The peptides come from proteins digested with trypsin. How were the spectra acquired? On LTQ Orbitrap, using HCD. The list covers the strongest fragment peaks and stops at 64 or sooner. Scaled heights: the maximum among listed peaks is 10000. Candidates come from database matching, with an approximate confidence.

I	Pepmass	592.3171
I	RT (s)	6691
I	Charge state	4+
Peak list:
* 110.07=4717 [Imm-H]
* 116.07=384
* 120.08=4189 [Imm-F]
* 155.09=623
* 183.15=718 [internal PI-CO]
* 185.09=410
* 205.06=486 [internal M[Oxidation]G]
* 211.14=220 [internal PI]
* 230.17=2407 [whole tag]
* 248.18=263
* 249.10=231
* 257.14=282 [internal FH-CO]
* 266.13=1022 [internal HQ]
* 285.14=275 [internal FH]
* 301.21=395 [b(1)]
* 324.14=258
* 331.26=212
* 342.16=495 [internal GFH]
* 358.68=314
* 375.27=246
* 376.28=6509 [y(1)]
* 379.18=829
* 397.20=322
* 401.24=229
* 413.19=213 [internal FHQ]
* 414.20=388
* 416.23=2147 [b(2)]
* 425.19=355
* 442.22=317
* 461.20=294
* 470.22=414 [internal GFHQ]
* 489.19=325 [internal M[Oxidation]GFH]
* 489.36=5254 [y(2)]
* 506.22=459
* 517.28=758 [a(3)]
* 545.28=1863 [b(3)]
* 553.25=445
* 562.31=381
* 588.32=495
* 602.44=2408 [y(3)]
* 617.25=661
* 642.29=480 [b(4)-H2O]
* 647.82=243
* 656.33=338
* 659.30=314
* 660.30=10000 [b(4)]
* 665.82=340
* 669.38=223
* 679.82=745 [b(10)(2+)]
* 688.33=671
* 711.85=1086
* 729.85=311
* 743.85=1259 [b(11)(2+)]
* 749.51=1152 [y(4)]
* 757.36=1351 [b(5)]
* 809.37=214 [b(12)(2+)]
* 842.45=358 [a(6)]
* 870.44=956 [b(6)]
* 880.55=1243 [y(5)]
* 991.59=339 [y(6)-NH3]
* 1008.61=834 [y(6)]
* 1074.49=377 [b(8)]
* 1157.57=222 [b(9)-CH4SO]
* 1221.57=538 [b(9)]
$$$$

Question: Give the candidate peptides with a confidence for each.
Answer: [TMT6plex]-ADEDPIM[Oxidation]GFHQMFLLK[TMT6plex] - fairly high

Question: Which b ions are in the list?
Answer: b1, b2, b3, b4, b5, b6, b8, b9, b10, b11 and b12.

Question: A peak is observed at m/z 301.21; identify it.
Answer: The peak at m/z 301.21 is b(1): the first residue (A), charge 1+.

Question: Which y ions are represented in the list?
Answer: y1, y2, y3, y4, y5 and y6.